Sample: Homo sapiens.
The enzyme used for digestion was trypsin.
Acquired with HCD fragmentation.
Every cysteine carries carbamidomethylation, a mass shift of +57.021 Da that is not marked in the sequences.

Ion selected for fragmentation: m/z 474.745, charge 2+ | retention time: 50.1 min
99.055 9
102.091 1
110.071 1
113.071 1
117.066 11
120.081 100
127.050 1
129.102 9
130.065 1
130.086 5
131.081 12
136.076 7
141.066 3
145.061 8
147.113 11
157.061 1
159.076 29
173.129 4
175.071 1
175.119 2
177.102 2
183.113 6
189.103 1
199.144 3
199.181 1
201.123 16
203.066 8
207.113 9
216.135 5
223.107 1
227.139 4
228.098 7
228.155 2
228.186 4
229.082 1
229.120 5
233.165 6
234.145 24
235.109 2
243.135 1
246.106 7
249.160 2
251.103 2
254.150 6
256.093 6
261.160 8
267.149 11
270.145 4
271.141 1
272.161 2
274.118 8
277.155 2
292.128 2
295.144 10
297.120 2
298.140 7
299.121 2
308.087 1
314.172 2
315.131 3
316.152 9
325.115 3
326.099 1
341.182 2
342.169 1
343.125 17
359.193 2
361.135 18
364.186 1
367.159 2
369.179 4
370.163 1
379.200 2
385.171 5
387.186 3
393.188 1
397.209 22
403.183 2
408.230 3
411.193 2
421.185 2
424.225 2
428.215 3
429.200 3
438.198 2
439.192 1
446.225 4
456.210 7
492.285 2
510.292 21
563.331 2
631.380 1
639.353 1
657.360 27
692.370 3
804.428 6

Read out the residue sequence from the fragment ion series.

Given a precursor m/z of 474.745 and a charge of 2+, the neutral mass equals 947.475 Da.

y ladder (C-terminus first), start = water + proton (19.018):
y1 147.113: +128.095 = K
y2 234.145: +87.032 = S
y3 397.209: +163.064 = Y
y4 510.292: +113.083 = L/I
y5 657.360: +147.068 = F
y6 804.428: +147.068 = F
Delta (MH+ - last y): 144.05 = a gap, perhaps G + S

Beginning at a proton (1.007), read the b ions from the N-terminus:
b2 145.061: +144.054 = a gap, perhaps G + S
b3 292.128: +147.067 = F

Sequence with mass gaps: <gap 144.054>FFLYSK. I and L are not distinguished.

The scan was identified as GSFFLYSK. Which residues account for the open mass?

The gap of 144.054 is GS, calculated 144.053.
Its calculated mass is 947.475 Da, and the precursor gives 947.475.

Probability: 99%
Peaks accounted for: y1+ 147.113; y2+ 234.145; y3+ 397.209; y4+ 510.292; y5+ 657.360; y6+ 804.428; b2+ 145.061; b3+ 292.128; y1-H2O+ 129.102; y1-NH3+ 130.086; y2-H2O+ 216.135; y3-H2O+ 379.200; y4-H2O+ 492.285; y5-H2O+ 639.353; b2-H2O+ 127.050; b3-H2O+ 274.118; b4-H2O+ 421.185; a2+ 117.066; internal-SF-CO 207.113; internal-YS-CO 223.107; internal-FL-CO 233.165; internal-SF 235.109; internal-LY-CO 249.160; internal-YS 251.103; internal-FL 261.160; internal-FF-CO 267.149; internal-LY 277.155; internal-FF 295.144; internal-LYS 364.186; internal-FFL 408.230; internal-FLY 424.225; F immonium 120.081; Y immonium 136.076